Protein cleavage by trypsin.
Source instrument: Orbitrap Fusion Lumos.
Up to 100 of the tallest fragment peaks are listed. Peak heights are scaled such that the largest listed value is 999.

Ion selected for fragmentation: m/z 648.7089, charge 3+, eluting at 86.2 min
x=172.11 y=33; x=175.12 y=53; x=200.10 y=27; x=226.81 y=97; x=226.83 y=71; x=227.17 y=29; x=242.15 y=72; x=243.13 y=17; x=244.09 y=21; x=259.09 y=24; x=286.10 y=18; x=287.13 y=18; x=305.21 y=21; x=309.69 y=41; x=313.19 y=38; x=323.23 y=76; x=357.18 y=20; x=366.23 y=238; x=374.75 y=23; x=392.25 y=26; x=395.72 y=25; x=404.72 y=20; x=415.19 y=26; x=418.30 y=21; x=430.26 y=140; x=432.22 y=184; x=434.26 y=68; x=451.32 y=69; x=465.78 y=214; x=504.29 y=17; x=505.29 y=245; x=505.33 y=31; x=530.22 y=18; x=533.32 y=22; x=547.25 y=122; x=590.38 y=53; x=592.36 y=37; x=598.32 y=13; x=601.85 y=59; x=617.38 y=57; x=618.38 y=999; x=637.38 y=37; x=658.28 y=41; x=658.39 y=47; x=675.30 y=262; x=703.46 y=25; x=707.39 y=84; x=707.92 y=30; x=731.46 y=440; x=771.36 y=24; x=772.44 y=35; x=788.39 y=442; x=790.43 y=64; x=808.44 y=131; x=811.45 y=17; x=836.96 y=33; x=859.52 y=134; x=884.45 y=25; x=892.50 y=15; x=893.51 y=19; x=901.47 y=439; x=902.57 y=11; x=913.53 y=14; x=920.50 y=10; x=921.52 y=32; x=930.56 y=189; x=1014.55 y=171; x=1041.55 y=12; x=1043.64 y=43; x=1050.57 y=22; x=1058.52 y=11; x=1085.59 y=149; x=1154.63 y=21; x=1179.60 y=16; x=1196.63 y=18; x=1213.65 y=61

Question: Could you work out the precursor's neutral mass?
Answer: Result 1943.105 Da; calc: (m/z − 1.00728) × 3.

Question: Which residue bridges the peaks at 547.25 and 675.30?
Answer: The gap amounts to 128.05; the matching residue is glutamine (Q) at residue mass 128.06.

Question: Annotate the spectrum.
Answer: {"175.12": "y(1) +R", "432.22": "y(3) +QE", "547.25": "y(4) +D", "675.30": "y(5) +Q", "788.39": "y(6) +L", "901.47": "y(7) +I", "1014.55": "y(8) +I", "1085.59": "y(9) +A", "1213.65": "y(10) +Q", "504.29": "y(13) 3+ +ALI", "434.26": "b(1) +[+304.2071]-E", "505.29": "b(2) +A", "618.38": "b(3) +L", "731.46": "b(4) +I", "859.52": "b(5) +Q", "930.56": "b(6) +A", "1043.64": "b(7) +I", "287.13": "y(2)-NH3", "415.19": "y(3)-NH3", "530.22": "y(4)-NH3", "658.28": "y(5)-NH3", "771.36": "y(6)-NH3", "884.45": "y(7)-NH3", "1196.63": "y(10)-NH3", "598.32": "y(10)-H2O 2+", "913.53": "b(6)-NH3", "590.38": "a(3)", "703.46": "a(4)", "902.57": "a(6)", "172.11": "int. QA-CO", "200.10": "int. QA", "227.17": "int. LI", "242.15": "int. IQ", "244.09": "int. QD", "313.19": "int. IQA", "357.18": "int. LQD", "305.21": "whole tag"}

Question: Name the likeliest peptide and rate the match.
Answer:
1. [+304.2071]-EALIQAIILQDQER: 0.99